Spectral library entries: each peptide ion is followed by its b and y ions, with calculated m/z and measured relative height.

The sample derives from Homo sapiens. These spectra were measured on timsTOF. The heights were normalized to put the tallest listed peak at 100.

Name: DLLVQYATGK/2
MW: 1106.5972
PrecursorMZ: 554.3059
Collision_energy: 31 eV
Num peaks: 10
229.118 29 b2
342.202 35 b3
376.219 33 y4
441.271 32 b4
539.282 45 y5
667.341 100 y6
732.393 30 b6
766.409 98 y7
879.493 48 y8
961.499 31 b9

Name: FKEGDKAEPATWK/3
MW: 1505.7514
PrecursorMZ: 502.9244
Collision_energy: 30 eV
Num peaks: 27
276.171 41 b2
301.668 67 y5(2+)
333.192 65 y2
353.182 44 b6(2+)
405.213 22 b3
434.240 17 y3
453.222 32 b8(2+)
465.756 47 y8(2+)
505.277 25 y4
523.269 35 y9(2+)
537.267 31 b10(2+)
551.780 49 y10(2+)
577.262 22 b5
587.791 21 b11(2+)
602.330 100 y5
616.301 72 y11(2+)
680.349 50 y12(2+)
680.830 23 b12(2+)
705.357 20 b6
731.372 39 y6
776.394 22 b7
802.409 60 y7
905.436 16 b8
930.504 26 y8
1073.526 9 b10
1102.553 13 y10
1174.574 16 b11

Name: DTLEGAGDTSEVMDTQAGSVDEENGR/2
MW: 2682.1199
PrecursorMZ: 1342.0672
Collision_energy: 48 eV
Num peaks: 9
475.226 100 y4
719.295 20 y6
759.316 24 b8
818.364 47 y7
962.417 31 y9
1033.454 41 y10
1076.438 30 b11
1175.506 28 b12
1421.574 27 b14

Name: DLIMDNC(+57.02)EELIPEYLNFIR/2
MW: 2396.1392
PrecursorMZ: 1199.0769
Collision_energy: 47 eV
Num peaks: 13
435.271 53 y3
549.314 69 y4
662.398 29 y5
825.462 100 y6
862.343 54 b7
991.386 27 b8
1051.557 85 y8
1120.429 37 b9
1164.641 32 y9
1233.513 37 b10
1277.725 49 y10
1346.597 31 b11
1406.768 35 y11

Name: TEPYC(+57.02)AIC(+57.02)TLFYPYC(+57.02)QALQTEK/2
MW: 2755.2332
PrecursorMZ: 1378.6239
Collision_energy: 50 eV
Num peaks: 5
377.203 64 y3
505.262 39 y4
689.383 53 y6
722.281 64 b6
1356.596 100 b11

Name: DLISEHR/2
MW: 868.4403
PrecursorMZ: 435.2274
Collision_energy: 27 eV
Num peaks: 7
312.178 31 y2
429.234 23 b4
441.220 37 y3
528.253 41 y4
641.337 100 y5
695.336 35 b6
754.421 38 y6

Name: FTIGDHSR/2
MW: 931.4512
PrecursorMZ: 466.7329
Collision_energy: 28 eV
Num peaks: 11
249.123 2 b2
262.151 3 y2
399.210 30 y3
419.229 3 b4
514.237 6 y4
534.256 3 b5
571.258 100 y5
671.315 3 b6
684.342 89 y6
758.347 2 b7
785.390 25 y7

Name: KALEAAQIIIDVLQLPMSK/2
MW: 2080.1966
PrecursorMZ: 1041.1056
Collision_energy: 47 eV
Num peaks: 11
442.266 76 b4
462.238 93 y4
513.303 100 b5
575.322 78 y5
584.340 62 b6
712.399 42 b7
816.465 92 y7
825.483 76 b8
915.533 34 y8
938.567 81 b9
1256.728 53 y11

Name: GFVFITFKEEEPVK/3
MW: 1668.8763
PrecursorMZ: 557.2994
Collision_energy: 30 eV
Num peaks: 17
304.166 34 b3
343.234 22 y3
429.732 57 y7(2+)
451.234 25 b4
472.277 36 y4
503.266 61 y8(2+)
553.790 39 y9(2+)
601.319 11 y5
610.332 17 y10(2+)
683.866 61 y11(2+)
730.362 28 y6
733.401 100 y12(2+)
762.393 32 b13(2+)
858.457 35 y7
1005.525 28 y8
1106.573 13 y9
1219.657 28 y10

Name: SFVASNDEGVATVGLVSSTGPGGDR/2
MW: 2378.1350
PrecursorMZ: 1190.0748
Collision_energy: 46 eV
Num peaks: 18
501.242 69 y5
558.263 100 y6
659.311 84 y7
721.315 76 b7
746.343 46 y8
833.375 34 y9
850.358 44 b8
907.379 88 b9
932.443 48 y10
1006.448 75 b10
1045.527 71 y11
1077.485 68 b11
1102.549 35 y12
1178.532 41 b12
1201.617 41 y13
1302.665 49 y14
1447.706 37 b15
1472.770 91 y16

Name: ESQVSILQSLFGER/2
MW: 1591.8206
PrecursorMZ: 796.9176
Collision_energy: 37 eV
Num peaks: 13
345.140 72 b3
444.209 54 b4
508.251 59 y4
531.241 49 b5
621.336 29 y5
644.325 28 b6
708.367 100 y6
836.426 76 y7
885.468 30 b8
949.510 54 y8
1062.594 57 y9
1149.626 51 y10
1248.695 24 y11

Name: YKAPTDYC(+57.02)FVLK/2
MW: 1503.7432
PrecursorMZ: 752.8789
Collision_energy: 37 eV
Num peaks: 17
260.197 32 y2
292.166 100 b2
363.203 55 b3
460.255 40 b4
506.334 16 y4
561.303 20 b5
666.364 21 y5
676.330 22 b6
829.428 14 y6
944.455 23 y7
999.424 20 b8
1045.502 15 y8
1142.555 81 y9
1146.492 30 b9
1213.592 47 y10
1245.561 32 b10
1358.645 27 b11

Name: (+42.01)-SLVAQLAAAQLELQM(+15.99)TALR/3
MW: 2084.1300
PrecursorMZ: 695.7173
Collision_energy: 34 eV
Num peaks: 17
243.134 27 b2
342.202 81 b3
413.239 9 b4
541.298 5 b5
607.323 7 y5
654.382 4 b6
680.866 2 y12(2+)
716.385 100 y13(2+)
725.419 5 b7
735.382 5 y6
772.927 46 y14(2+)
872.475 58 y16(2+)
922.009 32 y17(2+)
978.551 7 y18(2+)
995.552 4 b10
1108.636 2 b11
1431.762 6 y13